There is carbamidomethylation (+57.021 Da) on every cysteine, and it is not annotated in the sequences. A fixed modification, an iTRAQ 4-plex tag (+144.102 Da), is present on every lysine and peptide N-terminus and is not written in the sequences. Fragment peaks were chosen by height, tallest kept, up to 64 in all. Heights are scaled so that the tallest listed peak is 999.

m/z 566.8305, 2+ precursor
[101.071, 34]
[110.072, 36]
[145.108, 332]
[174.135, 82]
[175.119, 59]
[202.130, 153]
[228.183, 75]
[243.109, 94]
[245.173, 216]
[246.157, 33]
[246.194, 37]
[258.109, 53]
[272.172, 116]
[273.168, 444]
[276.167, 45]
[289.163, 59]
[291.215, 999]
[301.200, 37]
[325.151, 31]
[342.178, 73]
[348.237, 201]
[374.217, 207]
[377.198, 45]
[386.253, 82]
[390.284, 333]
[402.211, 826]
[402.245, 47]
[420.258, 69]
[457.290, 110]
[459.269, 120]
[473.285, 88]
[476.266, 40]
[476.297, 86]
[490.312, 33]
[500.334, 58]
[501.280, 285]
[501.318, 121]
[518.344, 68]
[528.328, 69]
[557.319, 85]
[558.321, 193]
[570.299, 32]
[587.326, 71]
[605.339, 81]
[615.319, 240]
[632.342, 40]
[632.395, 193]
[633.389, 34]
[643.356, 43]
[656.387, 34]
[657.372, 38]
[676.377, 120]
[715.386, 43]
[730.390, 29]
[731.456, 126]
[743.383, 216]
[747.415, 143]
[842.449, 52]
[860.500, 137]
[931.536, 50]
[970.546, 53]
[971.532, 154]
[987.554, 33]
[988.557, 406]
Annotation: 291.215 is y1 | 390.284 is y2 | 518.344 is y3 | 731.456 is y5 | 860.500 is y6 | 931.536 is y7 | 202.130 is b1 | 273.168 is b2 | 402.211 is b3 | 501.280 is b4 | 615.319 is b5 | 743.383 is b6 | 842.449 is b7 | 500.334 is y3-18 | 501.318 is y3-17 | 174.135 is a1 | 245.173 is a2 | 374.217 is a3 | 473.285 is a4 | 587.326 is a5 | 715.386 is a6 | 558.321 is prec-17(2+) | 243.109 is int(NQ) | 342.178 is int(VNQ) | 101.071 is Imm-Q | 145.108 is cleaved tag
Assignment: GAEVNQVK - 0.98
Formula: C43[13C]6H85N13[15N]2O15; Error: -2.4 ppm; Explained intensity: 65%; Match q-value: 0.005; From protein: Unconventional myosin-Ib (Myo1b, P46735); Observed mass: 1131.646 Da

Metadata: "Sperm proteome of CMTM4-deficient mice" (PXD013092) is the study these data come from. The sample under study is from Mus musculus. Sample details: material: sperm; itraq mix: Cmtm4 knockout and wild type. Cleavage enzyme: trypsin. The experiment used Q Exactive as its mass spectrometer.